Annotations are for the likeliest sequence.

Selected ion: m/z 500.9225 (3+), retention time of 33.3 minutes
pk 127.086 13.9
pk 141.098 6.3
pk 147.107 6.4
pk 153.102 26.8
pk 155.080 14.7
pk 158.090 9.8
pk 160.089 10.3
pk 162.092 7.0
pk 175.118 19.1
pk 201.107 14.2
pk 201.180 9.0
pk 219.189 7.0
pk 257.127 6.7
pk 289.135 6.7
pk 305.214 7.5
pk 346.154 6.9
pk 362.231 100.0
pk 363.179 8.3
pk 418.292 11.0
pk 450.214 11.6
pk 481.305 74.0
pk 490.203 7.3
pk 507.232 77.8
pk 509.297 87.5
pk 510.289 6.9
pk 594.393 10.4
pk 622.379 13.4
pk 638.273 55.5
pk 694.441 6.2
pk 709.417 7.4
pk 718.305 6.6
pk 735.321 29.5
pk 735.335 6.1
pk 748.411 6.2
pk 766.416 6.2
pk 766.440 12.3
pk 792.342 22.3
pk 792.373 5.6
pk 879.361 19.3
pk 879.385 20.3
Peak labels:
y(1)	175.118
y(3)	363.179
y(4)	450.214
y(5)	507.232
y(6)	638.273
y(7)	735.321
y(8)	792.342
y(9)	879.385
b(1)	362.231
b(2)	509.297
b(3)	622.379
b(4)	709.417
b(5)	766.440
y(1)-NH3	158.090
y(2)-NH3	289.135
y(3)-NH3	346.154
y(5)-NH3	490.203
y(7)-NH3	718.305
a(2)	481.305
a(3)	594.393
internal-GP-CO	127.086
internal-GP	155.080
intact tag	305.214
Sequence: [+304.2054]-GFLSGPMGSGMR
Match probability: 99%
Next best: none
Modified residues: an iTRAQ 8-plex tag on the N-terminus | Molecular formula: C57[13C]7H105N18[15N]O18S2 | Mass error: -5.0 ppm | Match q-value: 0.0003 | Protein: Myelin expression factor 2 (Myef2, Q8C854) | Residues: 495-506 | Species: Mus musculus | Residues the ladder does not order: G10-M11

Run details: The sample under study is from Mus musculus. Sample conditions: material: cultured fibroblast cells; time: 24 h treatment; medium: DMEM with 10% fetal bovine serum; mixed in run: normal NIH-3T3 and Ras-transformed NIH-3T3 cells treated with vehicle (DMSO), geldanamycin, PU-H71 or pochoxime A. The sample was digested using trypsin. Instrument of acquisition: TripleTOF 5600.